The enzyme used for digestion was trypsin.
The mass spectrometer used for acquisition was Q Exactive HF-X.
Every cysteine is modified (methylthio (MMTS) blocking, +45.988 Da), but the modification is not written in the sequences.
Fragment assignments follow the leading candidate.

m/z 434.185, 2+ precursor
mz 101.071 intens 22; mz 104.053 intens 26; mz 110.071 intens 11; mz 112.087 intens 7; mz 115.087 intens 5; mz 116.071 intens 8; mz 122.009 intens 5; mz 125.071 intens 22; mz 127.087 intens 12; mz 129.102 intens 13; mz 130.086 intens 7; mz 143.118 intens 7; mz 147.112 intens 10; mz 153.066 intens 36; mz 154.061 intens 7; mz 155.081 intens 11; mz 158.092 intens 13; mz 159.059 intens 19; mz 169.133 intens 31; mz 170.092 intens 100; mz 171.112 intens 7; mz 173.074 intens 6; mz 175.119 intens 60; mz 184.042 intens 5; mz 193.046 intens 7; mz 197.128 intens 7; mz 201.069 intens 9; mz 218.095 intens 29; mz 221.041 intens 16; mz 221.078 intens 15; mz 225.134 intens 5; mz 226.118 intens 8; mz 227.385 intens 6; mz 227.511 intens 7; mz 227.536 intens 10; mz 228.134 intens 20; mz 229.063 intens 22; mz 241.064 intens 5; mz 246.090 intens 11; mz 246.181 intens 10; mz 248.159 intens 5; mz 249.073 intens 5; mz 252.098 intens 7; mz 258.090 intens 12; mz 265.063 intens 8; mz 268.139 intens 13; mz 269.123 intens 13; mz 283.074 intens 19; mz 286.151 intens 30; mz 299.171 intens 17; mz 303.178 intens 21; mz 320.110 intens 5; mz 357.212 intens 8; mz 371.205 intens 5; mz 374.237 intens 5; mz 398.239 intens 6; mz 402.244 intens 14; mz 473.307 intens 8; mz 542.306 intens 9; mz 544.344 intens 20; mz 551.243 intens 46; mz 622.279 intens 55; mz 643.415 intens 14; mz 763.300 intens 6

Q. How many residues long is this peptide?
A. Residues: 7.

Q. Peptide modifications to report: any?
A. No.

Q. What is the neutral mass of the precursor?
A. It comes to 866.355 Da, via (m/z − 1.00728) × 2.

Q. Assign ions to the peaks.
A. 175.119 y(1) +R, 303.178 y(2) +Q, 402.244 y(3) +V, 551.243 y(4) +C, 622.279 y(5) +A, 246.090 b(2) +NM, 158.092 y(1)-NH3, 286.151 y(2)-NH3, 229.063 b(2)-NH3, 218.095 a(2), 320.110 int ACV, 101.071 immonium Q, 104.053 immonium M, 112.087 immonium R-NH3

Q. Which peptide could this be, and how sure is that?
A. NMACVQR [0.99]